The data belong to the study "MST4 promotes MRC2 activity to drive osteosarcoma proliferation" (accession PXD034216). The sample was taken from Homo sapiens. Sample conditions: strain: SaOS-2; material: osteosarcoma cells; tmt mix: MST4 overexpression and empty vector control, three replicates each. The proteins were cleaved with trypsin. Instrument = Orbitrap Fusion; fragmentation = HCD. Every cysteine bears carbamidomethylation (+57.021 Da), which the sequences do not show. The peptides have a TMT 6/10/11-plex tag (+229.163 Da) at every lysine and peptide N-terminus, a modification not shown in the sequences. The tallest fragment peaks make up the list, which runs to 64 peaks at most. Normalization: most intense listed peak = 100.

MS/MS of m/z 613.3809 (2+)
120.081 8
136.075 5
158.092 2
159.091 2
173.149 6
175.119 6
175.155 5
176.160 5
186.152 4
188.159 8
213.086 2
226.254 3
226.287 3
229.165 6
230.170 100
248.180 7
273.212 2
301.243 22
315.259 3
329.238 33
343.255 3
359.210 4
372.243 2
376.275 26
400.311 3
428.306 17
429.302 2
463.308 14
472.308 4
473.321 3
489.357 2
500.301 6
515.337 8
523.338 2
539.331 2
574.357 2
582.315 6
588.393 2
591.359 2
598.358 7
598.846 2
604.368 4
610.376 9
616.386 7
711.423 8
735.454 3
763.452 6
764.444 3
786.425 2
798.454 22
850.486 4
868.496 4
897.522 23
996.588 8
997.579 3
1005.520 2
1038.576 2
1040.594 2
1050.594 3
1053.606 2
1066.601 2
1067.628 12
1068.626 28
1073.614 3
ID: VVSTFSK - 99%
Monoisotopic mass: 1224.7484 Da | Precursor error: -0.9 ppm | Matched intensity: 61% | Cleavages seen: 6 of 6 | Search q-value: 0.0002 | Taxon: Homo sapiens | Precursor neutral mass: 1224.747 Da | Residues the ladder does not order: none
Assigned peaks: 230.17 (cleaved tag), 329.24 (b1), 376.28 (y1), 897.52 (y6), 798.45 (y5), 301.24 (a1), 428.31 (b2), 463.31 (y2), 610.38 (y3), 711.42 (y4), 515.34 (b3), 120.08 (imm. F), 616.39 (b4), 763.45 (b5), 850.49 (b6), 400.31 (a2), 735.45 (a5), 588.39 (a4)